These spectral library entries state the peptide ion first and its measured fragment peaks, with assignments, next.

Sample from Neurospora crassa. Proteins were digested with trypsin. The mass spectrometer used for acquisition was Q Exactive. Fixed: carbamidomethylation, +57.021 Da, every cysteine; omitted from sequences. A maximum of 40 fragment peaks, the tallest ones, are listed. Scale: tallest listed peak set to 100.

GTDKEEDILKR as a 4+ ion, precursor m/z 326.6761
102.055=19 immonium E
110.072=49
112.087=17 immonium R-NH3
113.071=15
115.087=11
116.071=12
120.081=63
129.102=76
130.086=12
131.082=11 a2
136.076=17
140.082=9
147.113=13
155.081=12
157.133=8
158.092=11 y1-NH3
169.134=10
175.119=100 y1
185.103=9
197.103=14
197.128=16
201.123=39
215.139=9
226.119=8
232.140=13
265.194=12 y4²⁺
286.144=8
303.214=34 y2
322.187=9
369.199=24
391.194=18
394.210=15
409.229=9
416.298=45 y3
437.214=20
442.746=11 y7-H2O²⁺
468.267=8
476.226=12
504.278=9
644.407=9 y5
Reliability: near certain

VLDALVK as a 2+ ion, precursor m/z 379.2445
104.053=10
110.072=20
112.087=7
120.081=40
129.102=46 y1-H2O
130.086=22 y1-NH3
136.076=20
143.118=13
147.113=43 y1
157.133=9
158.092=9
159.076=6
159.092=7
171.113=7
175.119=45
181.134=6
185.129=11
185.165=79 a2
187.071=25
197.128=9
201.123=9
213.159=12 b2
228.171=6 y2-H2O
229.118=14
246.181=45 y2
258.181=7
272.159=8
288.203=9
300.155=100 int. LDA
359.267=8 y3
369.226=8
385.246=11
399.224=15 b4
413.239=11 int. LDAL
430.303=21 y4
435.202=9
516.315=6
532.255=18
545.329=43 y5
658.414=26 y6
Reliability: near certain